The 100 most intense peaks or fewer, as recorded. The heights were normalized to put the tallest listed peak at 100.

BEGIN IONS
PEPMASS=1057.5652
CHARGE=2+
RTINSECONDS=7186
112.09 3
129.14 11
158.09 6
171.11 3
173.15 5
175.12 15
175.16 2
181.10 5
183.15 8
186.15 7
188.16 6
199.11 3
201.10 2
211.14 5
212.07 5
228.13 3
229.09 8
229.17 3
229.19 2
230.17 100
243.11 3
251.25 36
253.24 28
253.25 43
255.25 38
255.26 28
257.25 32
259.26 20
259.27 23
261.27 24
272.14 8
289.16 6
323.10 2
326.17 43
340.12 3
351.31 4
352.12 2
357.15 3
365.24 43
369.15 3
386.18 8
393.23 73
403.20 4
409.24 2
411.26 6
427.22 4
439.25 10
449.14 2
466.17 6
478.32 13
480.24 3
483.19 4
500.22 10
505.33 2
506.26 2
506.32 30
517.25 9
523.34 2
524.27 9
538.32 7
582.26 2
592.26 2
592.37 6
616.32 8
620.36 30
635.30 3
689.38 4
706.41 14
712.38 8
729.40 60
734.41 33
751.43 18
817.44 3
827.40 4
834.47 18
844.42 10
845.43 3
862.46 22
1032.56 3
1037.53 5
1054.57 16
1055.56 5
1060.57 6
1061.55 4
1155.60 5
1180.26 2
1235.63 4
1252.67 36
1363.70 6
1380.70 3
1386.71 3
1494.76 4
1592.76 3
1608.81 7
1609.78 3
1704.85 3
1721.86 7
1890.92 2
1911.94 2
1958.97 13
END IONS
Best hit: (tmt)-YINNQPTPIDIVNNNR
Match probability: 99%
Modifications: a TMT 6/10/11-plex tag on the N-terminus
Elemental formula: C89[13C]4H149N26[15N]O29
Share of listed intensity explained: 64%
Cleavages seen: 13 of 15
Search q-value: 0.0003
Taxon: Mytilus galloprovincialis
Residues the ladder does not order: P6-T7, P8-I9
Peak assignments:
intact tag 230.17
b1 393.23
y6 729.40
PID internal 326.17
a1 365.24
y11 1252.67
b4 734.41
b3 620.36
b2 506.32
b5 862.46
a5 834.47
y9 1054.57
y1 175.12
a4 706.41
a2 478.32
reporter ion 129.14
y4-NH3 500.22
y7 844.42
PIDI internal 439.25
PTPID internal 524.27
y4 517.25
y5 616.32
PI-CO internal 183.15
NN internal 229.09
y2-NH3 272.14
y6-NH3 712.38
y3-NH3 386.18
PIDIV internal 538.32
y14 1608.81
y12-NH3 1363.70
y2 289.16
b7 1060.57
y1-NH3 158.09
a3 592.37
PI internal 211.14
PT-H2O internal 181.10
y9-NH3 1037.53
TPID internal 427.22
y11-NH3 1235.63
y7-NH3 827.40
y13 1494.76
y3 403.20
NNQ internal 357.15
y7+i 845.43
PT-CO internal 171.11
PT internal 199.11
IN internal 228.13
immonium R-NH3 112.09
NQ internal 243.11
PTPI internal 409.24
NN-CO internal 201.10

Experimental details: Sample from Mytilus galloprovincialis. Recorded for this sample: material: oocytes; multiplexed conditions: seawater control, DMSO 1.5 M, ethylene glycol 1.5 M, each cryoprotectant with flash freezing or monitored slow freezing; fraction: 4. The digesting enzyme was trypsin. Mass spectrometer: LTQ Orbitrap Elite.